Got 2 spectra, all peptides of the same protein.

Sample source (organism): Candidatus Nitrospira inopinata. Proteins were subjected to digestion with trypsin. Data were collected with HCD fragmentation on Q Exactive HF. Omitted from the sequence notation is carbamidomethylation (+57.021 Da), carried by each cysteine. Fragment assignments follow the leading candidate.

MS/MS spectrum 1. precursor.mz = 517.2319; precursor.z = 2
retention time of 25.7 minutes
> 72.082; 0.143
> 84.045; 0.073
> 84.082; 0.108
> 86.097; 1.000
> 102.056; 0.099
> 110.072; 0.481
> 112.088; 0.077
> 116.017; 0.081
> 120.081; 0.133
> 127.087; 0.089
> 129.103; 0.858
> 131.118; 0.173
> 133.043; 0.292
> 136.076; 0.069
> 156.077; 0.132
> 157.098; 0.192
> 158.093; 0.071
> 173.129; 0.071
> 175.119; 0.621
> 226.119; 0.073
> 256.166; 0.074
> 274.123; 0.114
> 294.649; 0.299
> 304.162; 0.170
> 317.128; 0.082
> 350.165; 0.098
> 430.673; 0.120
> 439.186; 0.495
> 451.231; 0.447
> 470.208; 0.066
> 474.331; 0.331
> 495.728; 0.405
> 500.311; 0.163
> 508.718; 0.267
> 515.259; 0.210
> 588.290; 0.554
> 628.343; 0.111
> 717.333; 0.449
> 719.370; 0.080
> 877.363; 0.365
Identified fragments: y1 175.119 | y2 304.162 | y3 451.231 | y4 588.290 | y4²⁺ 294.649 | y5 717.333 | y6 877.363 | y6²⁺ 439.186 | b1 157.098 | b2 317.128 | y1-NH3 158.093 | y5-H2O²⁺ 350.165 | y6-NH3²⁺ 430.673 | a1 129.103 | precursor-NH3²⁺ 508.718 | immonium E-H2O 84.045 | immonium L/I 86.097 | immonium E 102.056 | immonium H 110.072 | immonium R-NH3 112.088 | immonium F 120.081 | immonium C(cam) 133.043
ID: (+43.01)-LCEHFER
Estimated probability: 0.90

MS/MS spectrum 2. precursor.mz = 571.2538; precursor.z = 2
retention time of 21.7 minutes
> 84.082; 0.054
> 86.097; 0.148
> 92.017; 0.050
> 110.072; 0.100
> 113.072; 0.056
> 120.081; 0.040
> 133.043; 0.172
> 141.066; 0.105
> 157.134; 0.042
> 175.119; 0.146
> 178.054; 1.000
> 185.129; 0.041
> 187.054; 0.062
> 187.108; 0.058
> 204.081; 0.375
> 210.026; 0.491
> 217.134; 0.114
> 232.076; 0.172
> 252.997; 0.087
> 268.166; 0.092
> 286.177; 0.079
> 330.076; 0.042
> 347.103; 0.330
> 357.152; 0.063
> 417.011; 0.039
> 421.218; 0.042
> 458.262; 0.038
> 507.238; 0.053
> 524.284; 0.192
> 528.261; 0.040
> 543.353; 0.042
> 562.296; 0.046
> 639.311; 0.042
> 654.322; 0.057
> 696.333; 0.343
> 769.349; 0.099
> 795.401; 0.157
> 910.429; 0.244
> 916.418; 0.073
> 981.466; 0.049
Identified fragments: y1 175.119 | y4 524.284 | y5 639.311 | y6 696.333 | y7 795.401 | y8 910.429 | y9 981.466 | b2 232.076 | b3 347.103 | a1 133.043 | a2 204.081 | immonium F 120.081
ID: CADVGDFTTR
Estimated probability: 0.99

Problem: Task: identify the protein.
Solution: Bacterioferritin (bfrA, A0A0S4KWQ3).

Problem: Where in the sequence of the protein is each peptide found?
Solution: LCEHFER (40-46), CADVGDFTTR (108-117).

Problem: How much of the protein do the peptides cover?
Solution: The coverage comes to 17 of 156 residues, or 11%.